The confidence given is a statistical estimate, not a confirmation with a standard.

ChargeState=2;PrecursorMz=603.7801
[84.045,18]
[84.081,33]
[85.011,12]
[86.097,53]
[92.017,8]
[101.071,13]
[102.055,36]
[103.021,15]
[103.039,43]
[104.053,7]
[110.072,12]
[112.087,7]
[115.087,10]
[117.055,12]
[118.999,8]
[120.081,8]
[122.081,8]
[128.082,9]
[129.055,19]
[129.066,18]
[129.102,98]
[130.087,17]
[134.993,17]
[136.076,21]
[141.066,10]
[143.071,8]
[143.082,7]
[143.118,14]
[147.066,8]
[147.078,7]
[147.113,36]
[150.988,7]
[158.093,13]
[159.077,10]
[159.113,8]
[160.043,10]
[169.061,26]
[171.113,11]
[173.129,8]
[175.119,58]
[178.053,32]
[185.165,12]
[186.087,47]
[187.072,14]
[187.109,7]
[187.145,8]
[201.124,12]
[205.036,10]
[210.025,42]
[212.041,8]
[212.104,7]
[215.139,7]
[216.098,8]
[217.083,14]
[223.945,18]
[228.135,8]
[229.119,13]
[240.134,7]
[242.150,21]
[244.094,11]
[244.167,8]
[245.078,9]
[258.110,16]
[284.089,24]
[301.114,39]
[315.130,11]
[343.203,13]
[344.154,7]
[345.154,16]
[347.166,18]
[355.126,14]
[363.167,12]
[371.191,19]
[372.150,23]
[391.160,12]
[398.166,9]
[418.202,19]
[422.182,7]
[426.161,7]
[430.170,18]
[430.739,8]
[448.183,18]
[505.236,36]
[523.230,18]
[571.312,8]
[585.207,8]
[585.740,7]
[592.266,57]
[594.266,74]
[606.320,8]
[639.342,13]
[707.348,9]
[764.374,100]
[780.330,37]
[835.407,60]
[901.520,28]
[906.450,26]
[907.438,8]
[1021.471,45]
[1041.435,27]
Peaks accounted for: 175.119 = y_1 +R, 422.182 = y_4 +CGS, 523.230 = y_5 +T, 594.266 = y_6 +A, 707.348 = y_7 +I, 764.374 = y_8 +G, 835.407 = y_9 +A, 418.202 = y_9²⁺, 906.450 = y_10 +A, 1021.471 = y_11 +D, 186.087 = b_2 +GQ, 301.114 = b_3 +D, 372.150 = b_4 +A, 169.061 = b_2-NH3, 284.089 = b_3-NH3, 355.126 = b_4-NH3, 426.161 = b_5-NH3, 158.093 = a_2, 344.154 = a_4, 242.150 = internal AGI, 258.110 = internal DAA, 315.130 = internal QDA, 84.045 = imm. Q-NH3, 86.097 = imm. L/I, 101.071 = imm. Q, 112.087 = imm. R-NH3
Interpretation: GQDAAGIATCGSR
Est. probability: 99%
Competing matches: none close
Mods: none
Molecular formula: C46H79N17O19S
Calculated monoisotopic mass: 1205.5459 Da
Mass error: -0.2 ppm
Bond coverage: 9 of 12
Source protein: Amidophosphoribosyltransferase (ADE4, P04046)
Location: 31-43
Organism: Saccharomyces cerevisiae
Observed mass: 1205.546 Da

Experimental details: The study covers Chlamydomonas reinhardtii and Saccharomyces cerevisiae. Conditions of this sample: material: cell lysate; medium: full medium with 2% glucose; extract: GFP-Trap co-immunoprecipitation, on-bead tryptic digest. Enzyme: trypsin. Data were collected on Q Exactive HF. Note that fragments of known charge are reported as if singly charged.